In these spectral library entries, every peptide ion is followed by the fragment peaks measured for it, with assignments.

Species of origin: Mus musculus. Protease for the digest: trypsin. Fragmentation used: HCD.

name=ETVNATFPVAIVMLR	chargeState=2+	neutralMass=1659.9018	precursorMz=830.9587
898.553[100] "y8"; 1146.671[42] "y10"; 1045.624[36] "y9"; 213.087[19] "b2-H2O"; 1331.753[17] "y12"; 175.119[17] "y1"; 120.081[16] "immonium F"; 1217.717[16] "y11"; 931.024[15]; 703.367[14]
312.155[12] "b3-H2O"; 497.233[11] "b5-H2O"; 129.102[10]; 136.076[10]; 214.118[9] "internal VN"; 231.095[9] "b2"; 702.437[8] "y6"; 895.489[8]; 581.261[7]; 580.273[7]
269.123[7]; 518.318[7] "y4"; 147.113[7]; 598.284[7] "b6-H2O"; 426.199[7] "b4-H2O"; 249.124[7] "internal TF"; 277.120[7]; 758.436[6]; 185.092[6]; 1047.611[6]
515.248[6] "b5"; 169.097[6]; 302.836[6]; 735.445[6]; 197.128[6] "internal PV"; 795.410[6]; 563.249[6]; 822.407[6]; 631.394[5] "y5"; 201.123[5] "internal TV"
Chance of being right: 99%